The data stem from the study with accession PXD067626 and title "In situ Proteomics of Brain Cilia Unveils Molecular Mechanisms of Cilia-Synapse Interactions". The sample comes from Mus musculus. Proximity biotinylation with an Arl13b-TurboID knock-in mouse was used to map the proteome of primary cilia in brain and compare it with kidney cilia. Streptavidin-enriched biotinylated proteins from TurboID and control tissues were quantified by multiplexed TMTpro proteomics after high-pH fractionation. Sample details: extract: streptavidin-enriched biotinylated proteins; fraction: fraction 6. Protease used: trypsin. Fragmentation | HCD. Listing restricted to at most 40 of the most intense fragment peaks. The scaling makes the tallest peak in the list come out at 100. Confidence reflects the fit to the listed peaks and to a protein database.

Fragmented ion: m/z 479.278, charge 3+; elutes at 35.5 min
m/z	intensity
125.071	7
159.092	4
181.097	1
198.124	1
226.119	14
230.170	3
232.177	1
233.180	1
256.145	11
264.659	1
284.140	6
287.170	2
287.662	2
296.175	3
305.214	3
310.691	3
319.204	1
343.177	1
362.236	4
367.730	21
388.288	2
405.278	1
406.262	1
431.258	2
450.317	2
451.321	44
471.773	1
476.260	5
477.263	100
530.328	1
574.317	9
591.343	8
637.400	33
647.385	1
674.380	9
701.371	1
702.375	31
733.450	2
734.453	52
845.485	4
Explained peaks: {"159.092": "immonium W", "198.124": "int. PQ-CO", "226.119": "int. PQ", "256.145": "int. PW-CO", "284.140": "int. PW", "305.214": "intact tag", "310.691": "y2-NH3(2+)", "319.204": "y2(2+)", "362.236": "b1", "367.730": "y3(2+)", "451.321": "y1", "471.773": "y5-NH3(2+)", "477.263": "b2", "574.317": "b3", "637.400": "y2", "674.380": "a4", "702.375": "b4", "734.453": "y3", "845.485": "y4-NH3"}
Candidate: [TMTpro]-GDPQPWK[TMTpro]
How sure: 0.99
Chemical formula: C54[13C]14H104N12[15N]4O17; Monoisotopic mass: 1434.8116 Da; Bonds covered: 6 of 6; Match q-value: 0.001; Species: Mus musculus; Residues whose order the peaks leave open: none